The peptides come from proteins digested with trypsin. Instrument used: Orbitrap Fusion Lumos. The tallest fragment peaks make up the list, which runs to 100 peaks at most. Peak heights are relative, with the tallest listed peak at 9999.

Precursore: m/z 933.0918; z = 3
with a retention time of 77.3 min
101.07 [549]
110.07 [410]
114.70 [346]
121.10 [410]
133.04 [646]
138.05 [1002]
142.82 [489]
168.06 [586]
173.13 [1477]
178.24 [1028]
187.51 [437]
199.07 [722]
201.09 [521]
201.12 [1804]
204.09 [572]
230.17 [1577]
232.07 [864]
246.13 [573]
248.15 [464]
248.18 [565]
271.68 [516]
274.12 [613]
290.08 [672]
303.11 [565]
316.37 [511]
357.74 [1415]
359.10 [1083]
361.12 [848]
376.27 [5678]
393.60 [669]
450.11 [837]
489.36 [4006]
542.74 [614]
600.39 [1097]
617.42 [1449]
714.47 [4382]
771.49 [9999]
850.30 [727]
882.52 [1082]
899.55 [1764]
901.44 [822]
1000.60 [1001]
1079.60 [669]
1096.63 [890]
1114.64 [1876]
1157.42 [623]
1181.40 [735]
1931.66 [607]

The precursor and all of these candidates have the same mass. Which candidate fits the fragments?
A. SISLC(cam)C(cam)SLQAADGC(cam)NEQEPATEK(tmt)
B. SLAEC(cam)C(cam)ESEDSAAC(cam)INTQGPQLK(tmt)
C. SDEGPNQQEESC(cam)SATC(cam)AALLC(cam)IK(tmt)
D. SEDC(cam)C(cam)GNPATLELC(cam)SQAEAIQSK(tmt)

B, peptide SLAEC(cam)C(cam)ESEDSAAC(cam)INTQGPQLK(tmt). b and y ions matched to peaks: 2 for A, 12 for B, 2 for C and 1 for D.

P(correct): 99%
Fragment assignments: {"y_1": 376.27, "y_2": 489.36, "y_3": 617.42, "y_4": 714.47, "y_4^2": 357.74, "y_5": 771.49, "y_6": 899.55, "y_7": 1000.60, "y_8": 1114.64, "b_2": 201.12, "b_7": 850.30, "b_10": 1181.40, "y_3-NH3": 600.39, "y_6-NH3": 882.52, "y_8-H2O": 1096.63, "a_2": 173.13, "AE internal": 201.09, "AC(cam) internal": 232.07, "C(cam)I-CO internal": 246.13, "C(cam)I internal": 274.12, "EC(cam) internal": 290.08, "AAC(cam) internal": 303.11, "AEC(cam) internal": 361.12, "EC(cam)C(cam) internal": 450.11, "imm(Q)": 101.07, "imm(C(cam))": 133.04, "cleaved tag": 230.17}